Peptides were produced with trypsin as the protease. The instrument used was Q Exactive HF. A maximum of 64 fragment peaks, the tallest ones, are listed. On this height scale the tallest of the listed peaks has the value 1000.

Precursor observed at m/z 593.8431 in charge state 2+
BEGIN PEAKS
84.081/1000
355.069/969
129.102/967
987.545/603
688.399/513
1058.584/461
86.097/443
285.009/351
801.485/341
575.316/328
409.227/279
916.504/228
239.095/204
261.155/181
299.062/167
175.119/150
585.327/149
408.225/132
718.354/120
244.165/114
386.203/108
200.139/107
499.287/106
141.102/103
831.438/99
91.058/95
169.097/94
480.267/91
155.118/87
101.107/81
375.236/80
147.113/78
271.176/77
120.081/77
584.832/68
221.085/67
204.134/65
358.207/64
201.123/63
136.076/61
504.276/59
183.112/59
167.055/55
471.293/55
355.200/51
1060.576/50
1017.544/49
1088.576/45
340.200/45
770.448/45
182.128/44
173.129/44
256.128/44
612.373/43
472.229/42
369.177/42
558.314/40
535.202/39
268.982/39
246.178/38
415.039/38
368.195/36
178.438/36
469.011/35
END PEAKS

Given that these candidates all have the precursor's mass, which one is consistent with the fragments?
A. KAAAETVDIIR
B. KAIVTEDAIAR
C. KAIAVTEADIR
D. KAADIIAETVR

D: KAADIIAETVR. The number of matched b and y ions is 6 for A, 4 for B, 4 for C and 14 for D.

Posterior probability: 99%
Fragment assignments: 175.12 is y(1) | 375.24 is y(3) | 504.28 is y(4) | 575.32 is y(5) | 688.40 is y(6) | 801.49 is y(7) | 916.50 is y(8) | 987.55 is y(9) | 1058.58 is y(10) | 200.14 is b(2) | 271.18 is b(3) | 386.20 is b(4) | 499.29 is b(5) | 612.37 is b(6) | 358.21 is y(3)-NH3 | 182.13 is b(2)-H2O | 183.11 is b(2)-NH3 | 368.20 is b(4)-H2O | 369.18 is b(4)-NH3 | 101.11 is a(1) | 471.29 is a(5) | 584.83 is p-H2O 2+ | 585.33 is p-NH3 2+ | 173.13 is TV-CO internal | 201.12 is TV internal | 84.08 is immonium K-NH3 | 86.10 is immonium L/I